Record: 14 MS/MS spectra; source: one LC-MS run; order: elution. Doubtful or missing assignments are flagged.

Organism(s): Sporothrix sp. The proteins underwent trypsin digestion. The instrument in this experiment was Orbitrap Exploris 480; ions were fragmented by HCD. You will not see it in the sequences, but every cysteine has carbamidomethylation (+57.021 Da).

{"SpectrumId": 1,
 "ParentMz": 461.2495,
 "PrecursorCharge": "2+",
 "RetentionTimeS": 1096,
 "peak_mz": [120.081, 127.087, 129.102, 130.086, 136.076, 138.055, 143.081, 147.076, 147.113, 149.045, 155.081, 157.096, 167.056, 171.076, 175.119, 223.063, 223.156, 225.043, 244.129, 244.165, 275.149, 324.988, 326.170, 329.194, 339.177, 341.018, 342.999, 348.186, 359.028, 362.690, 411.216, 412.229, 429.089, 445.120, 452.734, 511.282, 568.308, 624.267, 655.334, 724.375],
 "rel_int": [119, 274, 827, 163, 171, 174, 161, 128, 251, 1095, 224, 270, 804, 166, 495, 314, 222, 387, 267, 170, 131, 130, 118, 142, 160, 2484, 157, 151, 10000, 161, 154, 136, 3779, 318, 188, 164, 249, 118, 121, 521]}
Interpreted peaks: -
Shortlist: unassigned

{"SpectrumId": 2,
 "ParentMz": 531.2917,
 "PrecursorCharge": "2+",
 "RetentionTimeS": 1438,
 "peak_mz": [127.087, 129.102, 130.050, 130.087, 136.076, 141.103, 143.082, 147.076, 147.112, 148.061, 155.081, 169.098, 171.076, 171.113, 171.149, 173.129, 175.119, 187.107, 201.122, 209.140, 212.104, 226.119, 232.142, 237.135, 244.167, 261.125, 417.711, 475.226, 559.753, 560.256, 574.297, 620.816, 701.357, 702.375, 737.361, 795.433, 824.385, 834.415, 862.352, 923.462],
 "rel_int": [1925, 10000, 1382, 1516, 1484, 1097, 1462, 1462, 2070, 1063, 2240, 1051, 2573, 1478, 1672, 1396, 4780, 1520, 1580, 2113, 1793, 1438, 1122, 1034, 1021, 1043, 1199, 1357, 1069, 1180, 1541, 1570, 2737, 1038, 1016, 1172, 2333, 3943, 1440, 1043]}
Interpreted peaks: 175.119 = y1+ | 834.415 = y8+ | 574.297 = y6+ | 136.076 = immonium Y | 475.226 = y5+ | 417.711 = y8++ | 232.142 = y2+ | 737.361 = y7+
Shortlist:
1. KVPYVAGDGR: 0.98

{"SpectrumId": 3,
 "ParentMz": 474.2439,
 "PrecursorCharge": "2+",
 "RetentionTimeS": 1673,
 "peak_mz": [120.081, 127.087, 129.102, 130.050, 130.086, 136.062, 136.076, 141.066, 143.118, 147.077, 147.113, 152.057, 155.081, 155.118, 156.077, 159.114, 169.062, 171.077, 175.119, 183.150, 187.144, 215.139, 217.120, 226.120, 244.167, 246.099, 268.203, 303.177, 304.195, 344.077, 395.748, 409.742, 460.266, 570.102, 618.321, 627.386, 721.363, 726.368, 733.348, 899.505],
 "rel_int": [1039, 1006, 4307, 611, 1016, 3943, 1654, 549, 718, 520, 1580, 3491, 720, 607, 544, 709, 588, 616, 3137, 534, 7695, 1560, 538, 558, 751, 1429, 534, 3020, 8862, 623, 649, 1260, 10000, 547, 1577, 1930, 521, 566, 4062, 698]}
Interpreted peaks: 187.144 = a2+ | 733.348 = y6+ | 175.119 = y1+ | 303.177 = y2+ | 618.321 = y5+ | 215.139 = b2+
Shortlist:
1. TLDSIDQR: 0.70

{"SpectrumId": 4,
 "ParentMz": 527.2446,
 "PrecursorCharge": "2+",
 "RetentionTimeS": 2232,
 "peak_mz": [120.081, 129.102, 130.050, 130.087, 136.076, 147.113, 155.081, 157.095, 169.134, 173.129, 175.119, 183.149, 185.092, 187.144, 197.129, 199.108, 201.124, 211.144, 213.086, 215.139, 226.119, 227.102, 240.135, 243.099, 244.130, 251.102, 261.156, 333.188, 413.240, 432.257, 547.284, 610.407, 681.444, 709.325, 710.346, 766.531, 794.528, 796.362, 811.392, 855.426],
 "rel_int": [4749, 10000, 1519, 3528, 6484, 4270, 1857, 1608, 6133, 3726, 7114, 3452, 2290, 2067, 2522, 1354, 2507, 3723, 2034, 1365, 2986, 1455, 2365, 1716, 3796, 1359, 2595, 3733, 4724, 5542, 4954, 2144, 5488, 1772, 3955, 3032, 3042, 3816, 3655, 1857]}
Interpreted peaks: 175.119 = y1+ | 136.076 = immonium Y | 432.257 = y4+ | 547.284 = y5+ | 710.346 = y6+ | 333.188 = y3+ | 811.392 = y7+ | 243.099 = b2+
Shortlist:
1. (ac)-AETYDVGTR: 0.95

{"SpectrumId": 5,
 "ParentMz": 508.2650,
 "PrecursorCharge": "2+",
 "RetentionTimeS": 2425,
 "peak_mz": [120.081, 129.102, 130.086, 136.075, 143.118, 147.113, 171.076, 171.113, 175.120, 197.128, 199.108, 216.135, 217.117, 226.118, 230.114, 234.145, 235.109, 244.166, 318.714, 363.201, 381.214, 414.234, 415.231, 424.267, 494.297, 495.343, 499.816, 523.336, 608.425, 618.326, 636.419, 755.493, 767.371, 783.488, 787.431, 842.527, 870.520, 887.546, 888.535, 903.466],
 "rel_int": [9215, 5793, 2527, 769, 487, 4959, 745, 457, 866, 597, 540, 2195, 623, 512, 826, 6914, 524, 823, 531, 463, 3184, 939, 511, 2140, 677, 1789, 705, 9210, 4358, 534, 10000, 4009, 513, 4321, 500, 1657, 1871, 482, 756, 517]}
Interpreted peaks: 129.102 = y1-H2O+ | 147.113 = y1+ | 130.086 = y1-NH3+ | 244.166 = y2+ | 415.231 = y4+
Shortlist:
1. EWTAIGNPK: 0.60

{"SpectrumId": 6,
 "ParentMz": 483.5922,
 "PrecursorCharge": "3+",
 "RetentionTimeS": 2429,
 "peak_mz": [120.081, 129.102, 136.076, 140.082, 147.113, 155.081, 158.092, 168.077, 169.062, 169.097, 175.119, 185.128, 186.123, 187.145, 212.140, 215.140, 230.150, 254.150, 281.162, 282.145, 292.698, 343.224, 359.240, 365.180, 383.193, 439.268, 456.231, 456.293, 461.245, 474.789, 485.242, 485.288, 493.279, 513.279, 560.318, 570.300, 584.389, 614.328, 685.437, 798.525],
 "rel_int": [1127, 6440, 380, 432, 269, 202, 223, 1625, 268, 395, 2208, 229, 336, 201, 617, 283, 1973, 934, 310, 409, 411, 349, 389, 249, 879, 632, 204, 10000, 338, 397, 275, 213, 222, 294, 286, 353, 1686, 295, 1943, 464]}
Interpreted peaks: 175.119 = y1+ | 120.081 = immonium F | 461.245 = y4+ | 614.328 = b5+ | 513.279 = b4+ | 560.318 = y5+ | 158.092 = y1-NH3+ | 485.288 = a4+
Shortlist:
1. RLDQTFQVSAQR: 0.85

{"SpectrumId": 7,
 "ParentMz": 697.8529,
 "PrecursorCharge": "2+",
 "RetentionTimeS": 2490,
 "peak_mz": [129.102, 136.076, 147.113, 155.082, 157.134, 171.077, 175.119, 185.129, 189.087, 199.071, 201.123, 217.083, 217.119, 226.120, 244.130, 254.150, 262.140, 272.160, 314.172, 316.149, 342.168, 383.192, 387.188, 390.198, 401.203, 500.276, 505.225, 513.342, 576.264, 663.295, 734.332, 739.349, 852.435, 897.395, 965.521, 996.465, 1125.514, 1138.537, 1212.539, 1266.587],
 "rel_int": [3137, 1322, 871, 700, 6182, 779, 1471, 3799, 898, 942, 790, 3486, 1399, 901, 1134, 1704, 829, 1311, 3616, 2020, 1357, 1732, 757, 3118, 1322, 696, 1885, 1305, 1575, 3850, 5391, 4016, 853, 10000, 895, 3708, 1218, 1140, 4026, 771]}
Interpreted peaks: 175.119 = y1+ | 136.076 = immonium Y | 1138.537 = y10+ | 1266.587 = y11+
Shortlist:
1. KQAIESDLDGYR: 0.55

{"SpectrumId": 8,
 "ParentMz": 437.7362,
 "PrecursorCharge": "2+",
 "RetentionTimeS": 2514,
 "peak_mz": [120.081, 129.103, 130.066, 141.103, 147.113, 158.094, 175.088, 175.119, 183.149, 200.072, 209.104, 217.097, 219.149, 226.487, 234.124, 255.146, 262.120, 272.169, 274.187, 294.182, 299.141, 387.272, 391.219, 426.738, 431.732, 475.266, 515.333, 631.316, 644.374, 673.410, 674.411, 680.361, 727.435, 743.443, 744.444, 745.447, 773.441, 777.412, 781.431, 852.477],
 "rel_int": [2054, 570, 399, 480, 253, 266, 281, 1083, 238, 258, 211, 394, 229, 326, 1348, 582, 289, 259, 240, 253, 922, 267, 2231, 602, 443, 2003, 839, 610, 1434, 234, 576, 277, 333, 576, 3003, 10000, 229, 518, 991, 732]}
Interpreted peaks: 644.374 = y5+ | 175.119 = y1+ | 515.333 = y4+ | 387.272 = y3+ | 158.094 = y1-NH3+ | 274.187 = y2+
Shortlist:
1. TEEQLVR: 0.90

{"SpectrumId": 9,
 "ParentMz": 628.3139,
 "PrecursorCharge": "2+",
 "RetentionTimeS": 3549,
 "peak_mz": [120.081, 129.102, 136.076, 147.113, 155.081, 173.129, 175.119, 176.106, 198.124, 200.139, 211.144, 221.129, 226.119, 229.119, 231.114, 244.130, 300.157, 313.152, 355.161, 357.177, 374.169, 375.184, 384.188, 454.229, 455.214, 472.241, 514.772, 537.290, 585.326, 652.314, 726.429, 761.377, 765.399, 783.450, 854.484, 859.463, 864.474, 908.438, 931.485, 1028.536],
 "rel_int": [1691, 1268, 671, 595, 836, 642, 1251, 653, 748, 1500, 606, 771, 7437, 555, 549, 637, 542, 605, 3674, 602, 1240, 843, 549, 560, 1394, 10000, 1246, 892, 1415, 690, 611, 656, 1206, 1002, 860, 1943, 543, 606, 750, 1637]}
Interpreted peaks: 120.081 = immonium F | 129.102 = y1-H2O+ | 221.129 = a2+ | 136.076 = immonium Y | 908.438 = y8+ | 147.113 = y1+ | 231.114 = b2-H2O+
Shortlist:
1. FTVDSDAPYIK: 0.60

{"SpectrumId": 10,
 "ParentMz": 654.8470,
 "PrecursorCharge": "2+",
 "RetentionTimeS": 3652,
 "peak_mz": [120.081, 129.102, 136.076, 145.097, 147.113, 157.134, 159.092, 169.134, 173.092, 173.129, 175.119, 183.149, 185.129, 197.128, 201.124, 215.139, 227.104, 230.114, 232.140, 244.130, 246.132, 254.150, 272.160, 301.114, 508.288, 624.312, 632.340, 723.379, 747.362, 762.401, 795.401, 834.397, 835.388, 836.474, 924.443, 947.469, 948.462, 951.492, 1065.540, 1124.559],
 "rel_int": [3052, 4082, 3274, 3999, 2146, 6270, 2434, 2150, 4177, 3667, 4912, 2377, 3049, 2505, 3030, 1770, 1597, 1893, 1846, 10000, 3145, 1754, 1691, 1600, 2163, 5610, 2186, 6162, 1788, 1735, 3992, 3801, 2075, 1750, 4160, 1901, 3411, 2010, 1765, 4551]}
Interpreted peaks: 157.134 = a2+ | 175.119 = y1+ | 1124.559 = y10+ | 924.443 = y8+ | 795.401 = y7+ | 136.076 = immonium Y | 185.129 = b2+ | 508.288 = y4+ | 254.150 = b3-H2O+ | 272.160 = b3+
Shortlist:
1. AISLEATDYAVR: 0.90

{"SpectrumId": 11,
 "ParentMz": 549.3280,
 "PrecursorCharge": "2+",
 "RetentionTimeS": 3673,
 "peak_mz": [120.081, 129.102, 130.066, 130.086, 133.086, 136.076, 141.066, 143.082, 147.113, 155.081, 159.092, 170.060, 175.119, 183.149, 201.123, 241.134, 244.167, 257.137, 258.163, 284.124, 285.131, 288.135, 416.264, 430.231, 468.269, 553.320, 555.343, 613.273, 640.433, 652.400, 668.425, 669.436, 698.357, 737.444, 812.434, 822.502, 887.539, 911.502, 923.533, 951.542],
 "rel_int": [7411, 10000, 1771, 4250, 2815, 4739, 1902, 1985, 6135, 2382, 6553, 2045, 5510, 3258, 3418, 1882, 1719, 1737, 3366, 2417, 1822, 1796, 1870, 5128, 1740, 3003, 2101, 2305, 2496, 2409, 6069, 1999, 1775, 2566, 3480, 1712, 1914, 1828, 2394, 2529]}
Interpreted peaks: 129.102 = y1-H2O+ | 159.092 = immonium W | 147.113 = y1+ | 668.425 = b5+ | 430.231 = y4+ | 130.086 = y1-NH3+ | 951.542 = b8+ | 640.433 = a5+ | 284.124 = internal PGE | 923.533 = y8-H2O+ | 555.343 = b4+ | 822.502 = b7+
Shortlist:
1. RLWVLPGEK: 0.70

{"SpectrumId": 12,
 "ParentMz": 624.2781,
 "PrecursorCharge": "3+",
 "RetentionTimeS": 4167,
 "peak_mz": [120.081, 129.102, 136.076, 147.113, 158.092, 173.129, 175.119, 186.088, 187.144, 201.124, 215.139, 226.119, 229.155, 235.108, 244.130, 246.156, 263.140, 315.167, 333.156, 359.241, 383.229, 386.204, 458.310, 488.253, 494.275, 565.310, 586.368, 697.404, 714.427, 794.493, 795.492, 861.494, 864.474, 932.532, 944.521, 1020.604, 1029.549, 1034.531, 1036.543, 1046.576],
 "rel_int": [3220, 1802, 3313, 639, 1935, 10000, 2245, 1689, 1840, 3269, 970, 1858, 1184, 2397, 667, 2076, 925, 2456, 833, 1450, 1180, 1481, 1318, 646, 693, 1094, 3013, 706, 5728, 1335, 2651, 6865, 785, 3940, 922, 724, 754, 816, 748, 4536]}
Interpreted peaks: 136.076 = immonium Y | 120.081 = immonium F | 235.108 = a2+ | 175.119 = y1+ | 158.092 = y1-NH3+ | 565.310 = y5+ | 494.275 = y4+
Shortlist:
1. DFEEESKDYYAYVGR: 0.60

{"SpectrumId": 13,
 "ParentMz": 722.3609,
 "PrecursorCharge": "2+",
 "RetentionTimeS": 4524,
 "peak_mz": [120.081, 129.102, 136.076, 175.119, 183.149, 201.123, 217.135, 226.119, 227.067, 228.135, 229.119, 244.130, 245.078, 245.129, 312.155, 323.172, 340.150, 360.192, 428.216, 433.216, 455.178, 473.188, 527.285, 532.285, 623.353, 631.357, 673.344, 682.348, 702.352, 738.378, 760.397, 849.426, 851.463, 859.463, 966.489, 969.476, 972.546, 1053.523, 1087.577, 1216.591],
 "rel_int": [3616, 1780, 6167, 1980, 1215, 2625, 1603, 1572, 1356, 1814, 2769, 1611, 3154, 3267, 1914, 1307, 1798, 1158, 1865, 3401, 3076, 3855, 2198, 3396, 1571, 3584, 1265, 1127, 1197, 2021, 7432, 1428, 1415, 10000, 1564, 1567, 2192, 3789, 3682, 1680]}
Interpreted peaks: 136.076 = immonium Y | 1053.523 = y9+ | 738.378 = y6+ | 175.119 = y1+ | 228.135 = b3+ | 1216.591 = y10+ | 623.353 = y5+ | 966.489 = y8+ | 851.463 = y7+
Shortlist:
1. GGIYSDIDTYAIR: 0.99

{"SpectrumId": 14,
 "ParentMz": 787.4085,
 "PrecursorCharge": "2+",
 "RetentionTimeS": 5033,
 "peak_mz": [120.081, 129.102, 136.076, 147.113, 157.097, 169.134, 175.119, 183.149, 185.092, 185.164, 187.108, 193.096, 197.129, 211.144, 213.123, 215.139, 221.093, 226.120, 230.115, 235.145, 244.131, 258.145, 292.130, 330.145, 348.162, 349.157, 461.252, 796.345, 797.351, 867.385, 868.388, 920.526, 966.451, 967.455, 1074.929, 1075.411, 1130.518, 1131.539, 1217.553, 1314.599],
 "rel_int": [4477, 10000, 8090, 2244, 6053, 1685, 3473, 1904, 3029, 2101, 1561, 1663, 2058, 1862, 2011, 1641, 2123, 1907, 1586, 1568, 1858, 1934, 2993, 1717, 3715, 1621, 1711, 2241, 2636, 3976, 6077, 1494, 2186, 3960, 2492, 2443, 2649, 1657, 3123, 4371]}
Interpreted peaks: 129.102 = y1-H2O+ | 136.076 = immonium Y | 120.081 = immonium F | 292.130 = b3+ | 147.113 = y1+ | 221.093 = b2+ | 258.145 = y2-NH3+ | 193.096 = a2+ | 920.526 = y8+
Shortlist:
1. GYAAAGYGFISQLQK: 0.40